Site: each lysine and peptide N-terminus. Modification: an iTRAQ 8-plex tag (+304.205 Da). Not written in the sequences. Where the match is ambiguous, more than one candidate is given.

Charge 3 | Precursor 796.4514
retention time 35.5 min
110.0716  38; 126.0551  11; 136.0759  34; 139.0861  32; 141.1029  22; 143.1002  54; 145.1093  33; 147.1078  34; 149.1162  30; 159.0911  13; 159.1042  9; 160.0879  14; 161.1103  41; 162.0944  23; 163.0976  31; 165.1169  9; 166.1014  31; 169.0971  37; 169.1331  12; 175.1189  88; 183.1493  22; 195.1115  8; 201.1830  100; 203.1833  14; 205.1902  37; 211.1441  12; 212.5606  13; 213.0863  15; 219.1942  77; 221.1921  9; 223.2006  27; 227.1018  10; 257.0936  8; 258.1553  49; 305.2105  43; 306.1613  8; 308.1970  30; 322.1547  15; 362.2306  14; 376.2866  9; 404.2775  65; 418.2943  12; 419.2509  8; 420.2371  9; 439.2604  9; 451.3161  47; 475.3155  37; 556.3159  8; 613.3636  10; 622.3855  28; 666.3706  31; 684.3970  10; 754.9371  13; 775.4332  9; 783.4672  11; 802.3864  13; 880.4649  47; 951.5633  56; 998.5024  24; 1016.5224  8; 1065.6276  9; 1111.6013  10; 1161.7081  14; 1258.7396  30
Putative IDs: {"NHMDITIPPLPAVAPEVLR": "99%"}
Modified residues: only the fixed ones; Monoisotopic mass: 2386.3349 Da; Share of listed intensity explained: 25%; Cleavages seen: 11 of 18; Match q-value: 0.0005; Measured neutral mass: 2386.332 Da; Order not fixed by the main ion series: M3-D4, I5-T6, P9-L10, P11-A12, P15-L18
Ions assigned:
H immonium 110.0716
y1 175.1189
tag ion 305.2105
internal IPP 308.1970
b1 419.2509
b2 556.3159
y5 613.3636
y6 684.3970
y7 783.4672
b4 802.3864
y9 951.5633
b6-H2O 998.5024
b6 1016.5224
b7-H2O 1111.6013
y11 1161.7081
y12 1258.7396

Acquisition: This sample is of Acanthochromis polyacanthus origin. Experimental condition: material: whole brain; time: juvenile, 5 weeks old; extract: protein, tryptic peptides, SCX fractionated; mixed channels: control and elevated CO2 (short-term, long-term, inter-generational) for sensitive and tolerant parental phenotypes. Proteins were proteolysed with trypsin. Instrument | Q Exactive HF.